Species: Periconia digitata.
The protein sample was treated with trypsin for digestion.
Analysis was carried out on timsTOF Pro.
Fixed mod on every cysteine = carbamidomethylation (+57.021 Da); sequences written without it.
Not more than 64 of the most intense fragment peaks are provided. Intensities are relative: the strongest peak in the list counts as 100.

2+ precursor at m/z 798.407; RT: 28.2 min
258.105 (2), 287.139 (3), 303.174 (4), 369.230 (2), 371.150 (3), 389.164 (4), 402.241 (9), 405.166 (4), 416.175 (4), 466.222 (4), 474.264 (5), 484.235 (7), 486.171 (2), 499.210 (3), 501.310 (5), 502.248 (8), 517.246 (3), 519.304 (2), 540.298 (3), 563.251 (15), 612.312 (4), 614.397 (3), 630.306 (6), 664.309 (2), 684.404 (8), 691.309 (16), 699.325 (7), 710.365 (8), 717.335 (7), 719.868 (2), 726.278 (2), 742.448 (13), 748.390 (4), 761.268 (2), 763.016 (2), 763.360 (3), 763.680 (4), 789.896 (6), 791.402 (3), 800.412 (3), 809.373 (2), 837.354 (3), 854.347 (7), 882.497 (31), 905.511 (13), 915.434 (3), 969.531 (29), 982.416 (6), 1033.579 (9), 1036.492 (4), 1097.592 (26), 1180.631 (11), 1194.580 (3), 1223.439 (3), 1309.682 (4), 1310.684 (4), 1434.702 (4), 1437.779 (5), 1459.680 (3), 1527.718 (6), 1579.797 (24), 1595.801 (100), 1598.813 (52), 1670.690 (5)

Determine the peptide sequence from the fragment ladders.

With a charge of 2+, the precursor at m/z 798.407 amounts to 1594.799 Da as a neutral molecule.

Stepping through the y ions from the C-terminus, beginning from water plus a proton (19.018):
y2 303.174: +284.156 = possibly Q + R
y3 402.241: +99.067 = V
y4 501.310: +99.069 = V
y5 614.397: +113.087 = L/I
y6 742.448: +128.051 = Q
y7 905.511: +163.063 = Y
y8 1033.579: +128.068 = Q
y9 1180.631: +147.052 = F
y10 1309.682: +129.051 = E
Spacing between the final y ion and MH+: 286.12 = a gap, not read here

b ions in order from the N-terminus, measured from a proton (1.007):
b ion 287.139: +286.132 = a gap, not read here
b ion 416.175: +129.036 = E
b ion 563.251: +147.076 = F
b ion 691.309: +128.058 = Q
b ion 982.416: +291.107 = possibly Q + Y
b ion 1194.580: +212.164 = possibly L/I + V
Whole peptide (MH+, less water) minus the last b ion: 383.22 = a gap, not read here

So far the sequence reads [286.132 Da]EFQYQLVV[284.156 Da], with masses in place of the unread parts. Mass does not tell L from I, so L stands for either.

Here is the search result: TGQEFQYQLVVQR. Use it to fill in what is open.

Gap 286.132 -> TGQ (286.128)
Gap 284.156 -> QR (284.160)
Whole peptide: calculated 1594.810 Da, measured 1594.799.

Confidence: secure
Peak assignments:
m/z 1595.801: parent
m/z 691.309: b(6)
m/z 563.251: b(5)
m/z 905.511: y(7)
m/z 742.448: y(6)
m/z 1180.631: y(9)
m/z 402.241: y(3)
m/z 1033.579: y(8)
m/z 710.365: y(11)-18^2
m/z 854.347: b(7)
m/z 789.896: parent-17^2
m/z 982.416: b(8)
m/z 501.310: y(4)
m/z 1310.684: y(10) 13C
m/z 416.175: b(4)
m/z 1309.682: y(10)
m/z 303.174: y(2)
m/z 614.397: y(5)
m/z 837.354: b(7)-17
m/z 287.139: b(3)
m/z 1194.580: b(10)